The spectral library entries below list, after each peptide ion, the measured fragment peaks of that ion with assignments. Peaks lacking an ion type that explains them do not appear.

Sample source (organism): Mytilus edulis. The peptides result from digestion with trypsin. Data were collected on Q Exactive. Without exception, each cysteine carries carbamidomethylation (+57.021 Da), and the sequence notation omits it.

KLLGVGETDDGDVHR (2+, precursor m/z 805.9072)
175.118 → 42 y1
242.185 → 8 b2
337.259 → 9 b3-H2O
355.267 → 8 b3
411.245 → 52 y3
483.361 → 14 a5
511.359 → 15 b5
583.294 → 56 y5
698.317 → 30 y6
797.390 → 11 p-NH3++
813.345 → 11 y7
914.398 → 29 y8
1043.422 → 13 y9
1100.459 → 100 y10
1199.535 → 17 y11
1256.538 → 64 y12
1369.622 → 34 y13
1370.637 → 34 y13 isotope
Confidence: very high, 99%

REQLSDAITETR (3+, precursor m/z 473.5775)
101.071 → 11 Imm-Q
102.055 → 16 Imm-E
112.087 → 8 Imm-R-NH3
158.092 → 14 y1-NH3
175.119 → 48 y1
255.145 → 10 b4-H2O++
259.141 → 12 y2-NH3
276.166 → 54 y2
286.150 → 6 b2
405.211 → 14 y3
414.209 → 33 b3
499.296 → 12 a4
506.256 → 91 y4
527.296 → 23 b4
619.342 → 23 y5
690.373 → 10 y6
712.333 → 7 b6-NH3
729.350 → 100 b6
800.386 → 37 b7
805.404 → 8 y7
Confidence: very high, 99%

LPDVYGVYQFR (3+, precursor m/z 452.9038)
112.087 → 2 Imm-R-NH3
120.081 → 17 Imm-F
136.075 → 100 Imm-Y
157.108 → 1 y1-H2O
158.092 → 8 y1-NH3
175.119 → 21 y1
185.091 → 2 internal PD-CO
211.143 → 2 b2
213.086 → 29 internal PD
221.092 → 2 internal YG
235.143 → 2 internal VY-CO
263.139 → 2 internal VY
292.130 → 8 internal YQ
305.161 → 8 y2-NH3
307.156 → 2 y4++
312.155 → 19 internal PDV
320.159 → 8 internal VYG
322.187 → 22 y2
326.170 → 9 b3
397.246 → 8 a4
425.238 → 6 b4
432.234 → 4 y3-H2O
433.217 → 18 y3-NH3
435.190 → 2 internal DVYG
447.223 → 5 p-NH3+++
450.245 → 44 y3
475.218 → 5 internal PDVY
532.238 → 8 internal PDVYG
596.283 → 5 y4-NH3
613.308 → 71 y4
617.328 → 13 a6
631.308 → 5 internal PDVYGV
645.320 → 9 b6
712.376 → 2 y5
716.393 → 5 a7
744.395 → 2 b7
769.397 → 6 y6
932.451 → 2 y7
Confidence: very high, 99%

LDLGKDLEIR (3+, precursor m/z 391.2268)
84.045 → 2 Imm-E-H2O
84.081 → 20 Imm-K-NH3
86.097 → 100 Imm-L/I
88.039 → 2 Imm-D
102.055 → 2 Imm-E
112.087 → 1 Imm-R-NH3
158.092 → 4 y1-NH3
171.112 → 2 internal LG
175.118 → 16 y1
186.123 → 20 internal GK
201.123 → 47 a2
215.138 → 1 internal LE-CO
229.117 → 13 b2
243.132 → 1 internal LE
271.175 → 5 y2-NH3
288.202 → 40 y2
301.152 → 3 internal GKD
358.160 → 3 internal DLE
378.715 → 2 y6-NH3++
387.228 → 8 y6++
399.234 → 1 y3-H2O
414.232 → 4 internal DLGK
415.739 → 15 y7++
417.244 → 8 y3
463.275 → 1 y8-H2O++
472.280 → 7 y8++
520.789 → 2 y9-H2O++
521.284 → 2 y9-NH3++
529.792 → 6 y9++
530.330 → 24 y4
627.344 → 2 y5-H2O
628.327 → 3 y5-NH3
645.354 → 53 y5
773.449 → 8 y6
813.443 → 2 y7-NH3
830.470 → 34 y7
Confidence: very high, 99%